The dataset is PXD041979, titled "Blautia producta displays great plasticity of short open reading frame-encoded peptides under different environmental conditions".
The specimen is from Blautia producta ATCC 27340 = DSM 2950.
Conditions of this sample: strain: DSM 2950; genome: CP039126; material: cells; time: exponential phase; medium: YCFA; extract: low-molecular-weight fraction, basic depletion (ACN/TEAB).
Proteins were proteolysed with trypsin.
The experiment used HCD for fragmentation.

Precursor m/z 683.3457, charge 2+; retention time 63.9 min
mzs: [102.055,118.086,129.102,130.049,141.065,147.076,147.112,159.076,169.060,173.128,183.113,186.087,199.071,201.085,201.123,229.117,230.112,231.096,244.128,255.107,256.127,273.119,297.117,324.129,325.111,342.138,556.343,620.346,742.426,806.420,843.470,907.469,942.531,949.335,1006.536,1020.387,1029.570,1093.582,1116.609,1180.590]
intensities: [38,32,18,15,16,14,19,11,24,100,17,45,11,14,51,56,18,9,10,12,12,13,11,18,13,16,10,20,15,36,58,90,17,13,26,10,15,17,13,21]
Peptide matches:
- ANSSVTWNM(ox)VLK 99%
Calculated monoisotopic mass: 1364.6758 Da | Bond coverage: 7 of 11 | Protein: WxL domain-containing protein (GXM18_15590, A0ABX6JDN2) | Species: Blautia producta | Measured neutral mass: 1364.677 Da | Order not shown by the fragments: A1-N2, N8-L11
Fragment ions: y1+ 147.112 | y5+ 620.346 | y6+ 806.420 | y7+ 907.469 | y8+ 1006.536 | y10+ 1180.590 | b2+ 186.087 | b3+ 273.119 | y1-H2O+ 129.102 | y5-CH4SO+ 556.343 | y6-CH4SO+ 742.426 | y7-CH4SO+ 843.470 | y9-CH4SO+ 1029.570 | b2-NH3+ 169.060 | b3-H2O+ 255.107 | b4-H2O+ 342.138